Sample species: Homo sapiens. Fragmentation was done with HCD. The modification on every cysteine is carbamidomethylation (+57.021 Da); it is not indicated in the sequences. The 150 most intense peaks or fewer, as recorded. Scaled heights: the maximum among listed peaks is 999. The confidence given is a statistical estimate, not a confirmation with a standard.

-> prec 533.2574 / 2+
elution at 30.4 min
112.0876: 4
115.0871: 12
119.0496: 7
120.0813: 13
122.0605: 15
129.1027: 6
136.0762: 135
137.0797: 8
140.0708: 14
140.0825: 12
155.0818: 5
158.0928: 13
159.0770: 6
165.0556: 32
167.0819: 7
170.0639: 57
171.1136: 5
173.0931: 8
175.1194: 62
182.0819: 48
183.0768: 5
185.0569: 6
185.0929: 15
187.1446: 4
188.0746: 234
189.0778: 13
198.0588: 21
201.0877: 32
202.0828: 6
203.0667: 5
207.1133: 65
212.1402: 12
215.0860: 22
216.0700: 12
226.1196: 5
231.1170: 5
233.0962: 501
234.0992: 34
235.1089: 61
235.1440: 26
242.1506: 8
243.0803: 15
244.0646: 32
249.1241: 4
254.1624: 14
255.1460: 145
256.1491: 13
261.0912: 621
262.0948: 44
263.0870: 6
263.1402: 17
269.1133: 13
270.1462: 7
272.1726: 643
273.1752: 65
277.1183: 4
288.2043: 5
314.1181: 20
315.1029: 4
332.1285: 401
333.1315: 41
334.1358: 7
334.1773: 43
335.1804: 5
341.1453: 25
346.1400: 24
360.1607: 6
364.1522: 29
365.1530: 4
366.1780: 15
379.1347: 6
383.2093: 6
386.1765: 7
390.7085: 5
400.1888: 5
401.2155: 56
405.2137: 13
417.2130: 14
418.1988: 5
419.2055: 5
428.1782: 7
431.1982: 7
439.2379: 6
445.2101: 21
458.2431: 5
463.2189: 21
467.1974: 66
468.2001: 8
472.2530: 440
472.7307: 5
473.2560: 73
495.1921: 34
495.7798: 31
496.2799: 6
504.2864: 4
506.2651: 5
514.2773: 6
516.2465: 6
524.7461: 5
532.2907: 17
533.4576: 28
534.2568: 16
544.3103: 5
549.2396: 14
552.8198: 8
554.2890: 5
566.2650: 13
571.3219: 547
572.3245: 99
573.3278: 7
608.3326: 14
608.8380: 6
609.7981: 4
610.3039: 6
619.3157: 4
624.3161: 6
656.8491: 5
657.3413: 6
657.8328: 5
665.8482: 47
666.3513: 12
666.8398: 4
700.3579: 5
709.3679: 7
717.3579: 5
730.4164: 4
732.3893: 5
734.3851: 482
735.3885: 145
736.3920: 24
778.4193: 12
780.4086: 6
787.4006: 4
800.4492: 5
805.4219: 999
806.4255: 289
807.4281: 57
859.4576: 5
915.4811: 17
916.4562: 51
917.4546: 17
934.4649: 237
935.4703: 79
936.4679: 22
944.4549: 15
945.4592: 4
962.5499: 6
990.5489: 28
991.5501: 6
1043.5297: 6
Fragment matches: y1 +R = 175.1194, y2 +P = 272.1726, y3 +E = 401.2155, y4 +A = 472.2530, y5 +V = 571.3219, y6 +Y = 734.3851, y7 +A = 805.4219, y8 +E = 934.4649, b2 +ME = 261.0912, b3 +A = 332.1285, b4 +Y = 495.1921, y1-NH3 = 158.0928, y2-H2O = 254.1624, y2-NH3 = 255.1460, y3-H2O = 383.2093, y6-NH3 = 717.3579, y8-H2O = 916.4562, b2-H2O = 243.0803, b3-H2O = 314.1181, a2 = 233.0962, a4 = 467.1974, prec-NH3^2+ = 524.7461, internal-VA = 171.1136, internal-EA-CO = 173.0931, internal-EA-H2O = 183.0768, internal-EA = 201.0877, internal-AY-CO = 207.1133, internal-AY = 235.1089, internal-YV-CO = 235.1440, internal-YV = 263.1402, internal-AYV = 334.1773, internal-EAY-H2O = 346.1400, internal-EAY = 364.1522, internal-AYVA = 405.2137, internal-EAYV = 463.2189, imm(R-NH3) = 112.0876, imm(Y) = 136.0762, imm(Y) iso1 = 137.0797, a2 iso1 = 234.0992, y2-NH3 iso1 = 256.1491, b2 iso1 = 262.0948, y2 iso1 = 273.1752, b3 iso1 = 333.1315, b3 iso2 = 334.1358, internal-AYV iso1 = 335.1804, internal-EAY iso1 = 365.1530, a4 iso1 = 468.2001, y4 iso1 = 473.2560, y5 iso1 = 572.3245, y5 iso2 = 573.3278, y6 iso1 = 735.3885, y6 iso2 = 736.3920, y7 iso1 = 806.4255, y7 iso2 = 807.4281, y8-H2O iso1 = 917.4546, y8 iso1 = 935.4703, y8 iso2 = 936.4679
Leading candidate: MEAYVAEPR
Estimated confidence: 99%
Modified residues: none
Chemical formula: C46H72N12O15S
Theoretical neutral mass: 1064.4961 Da
Precursor error: +3.9 ppm
Share of listed intensity explained: 85%
Bond coverage: 8 of 8
Protein match: NHS-like protein 2 (NHSL2, Q5HYW2)
Organism: Homo sapiens
Observed mass: 1064.500 Da
Order not fixed by the main ion series: none